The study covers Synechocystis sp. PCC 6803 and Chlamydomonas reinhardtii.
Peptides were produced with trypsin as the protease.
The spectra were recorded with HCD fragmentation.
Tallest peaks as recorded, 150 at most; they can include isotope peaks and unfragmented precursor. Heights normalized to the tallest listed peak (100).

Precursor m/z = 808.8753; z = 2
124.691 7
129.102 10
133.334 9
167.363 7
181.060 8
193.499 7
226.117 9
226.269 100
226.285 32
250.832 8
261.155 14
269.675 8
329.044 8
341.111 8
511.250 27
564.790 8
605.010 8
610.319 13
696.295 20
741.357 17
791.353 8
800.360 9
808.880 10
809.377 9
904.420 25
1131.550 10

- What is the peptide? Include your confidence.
  QDNQNLYMVSYNK (high, 99%)

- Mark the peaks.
  129.102 (y1-H2O), 261.155 (y2), 341.111 (b3-NH3), 511.250 (y4), 610.319 (y5), 696.295 (b6-NH3), 741.357 (y6), 800.360 (parent-NH3²⁺), 904.420 (y7), 1131.550 (y9)

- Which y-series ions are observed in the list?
  y2, y4, y5, y6, y7 and y9.

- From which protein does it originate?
  Small ribosomal subunit protein uS2c (rps2, A0A218N8X3, Chlamydomonas reinhardtii), residues 595 to 607.

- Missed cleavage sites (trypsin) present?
  Zero.